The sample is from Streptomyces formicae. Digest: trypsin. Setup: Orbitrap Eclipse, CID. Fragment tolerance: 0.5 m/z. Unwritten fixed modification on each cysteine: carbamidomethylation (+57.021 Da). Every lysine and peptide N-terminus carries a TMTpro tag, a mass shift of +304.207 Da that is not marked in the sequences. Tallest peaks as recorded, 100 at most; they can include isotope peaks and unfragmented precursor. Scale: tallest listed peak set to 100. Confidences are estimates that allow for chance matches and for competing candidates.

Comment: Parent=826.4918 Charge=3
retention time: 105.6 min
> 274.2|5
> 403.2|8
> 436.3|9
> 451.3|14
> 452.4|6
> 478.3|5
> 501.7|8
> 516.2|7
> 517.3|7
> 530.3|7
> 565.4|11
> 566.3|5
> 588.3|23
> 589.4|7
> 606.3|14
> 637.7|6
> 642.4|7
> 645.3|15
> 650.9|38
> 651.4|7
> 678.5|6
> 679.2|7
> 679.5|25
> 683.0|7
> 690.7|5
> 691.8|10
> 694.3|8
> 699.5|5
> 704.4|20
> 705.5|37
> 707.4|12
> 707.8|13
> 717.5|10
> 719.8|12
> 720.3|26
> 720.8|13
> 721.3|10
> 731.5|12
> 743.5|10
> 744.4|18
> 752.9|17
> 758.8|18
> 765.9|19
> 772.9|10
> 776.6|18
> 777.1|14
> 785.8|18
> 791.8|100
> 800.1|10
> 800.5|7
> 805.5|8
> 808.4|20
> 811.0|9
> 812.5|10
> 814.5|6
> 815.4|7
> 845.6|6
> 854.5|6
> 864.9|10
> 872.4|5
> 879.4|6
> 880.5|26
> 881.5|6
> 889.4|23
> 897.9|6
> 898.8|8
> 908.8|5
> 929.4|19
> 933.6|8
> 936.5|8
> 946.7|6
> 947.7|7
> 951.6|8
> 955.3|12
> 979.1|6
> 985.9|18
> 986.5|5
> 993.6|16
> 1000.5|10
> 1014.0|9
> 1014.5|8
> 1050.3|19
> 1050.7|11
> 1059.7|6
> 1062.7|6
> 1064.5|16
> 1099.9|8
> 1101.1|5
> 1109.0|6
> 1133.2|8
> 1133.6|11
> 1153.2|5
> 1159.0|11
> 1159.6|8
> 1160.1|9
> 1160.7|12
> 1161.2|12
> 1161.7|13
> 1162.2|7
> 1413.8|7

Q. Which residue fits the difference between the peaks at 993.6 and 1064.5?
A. The observed gap, 70.9, agrees with the residue mass of alanine (A), 71.0.

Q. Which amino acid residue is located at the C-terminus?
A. Lysine, i.e. K.

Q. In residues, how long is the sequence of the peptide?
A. Its length is 17 residues.

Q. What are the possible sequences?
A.
- SLTPSVLGQLIALYEHK (prob. 99%)

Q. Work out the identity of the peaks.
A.
451.3 → y1
588.3 → y2
606.3 → b3
650.9 → b10(2+)
699.5 → y3-18
707.4 → b11(2+)
717.5 → y3
880.5 → y4
881.5 → y4+i
889.4 → b6
936.5 → y14(2+) or b15-18(2+)
993.6 → y5
1014.0 → b16(2+)
1059.7 → b8
1064.5 → y6
1159.6 → y7-18
1413.8 → b11

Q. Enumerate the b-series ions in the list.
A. b3, b6, b8, b10, b11 and b16.

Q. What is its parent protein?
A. Glucose-6-phosphate isomerase (pgi, A0A291Q622), residues 476 to 492.

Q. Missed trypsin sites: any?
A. Zero.

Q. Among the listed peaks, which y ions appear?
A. y1, y2, y3, y4, y5 and y6.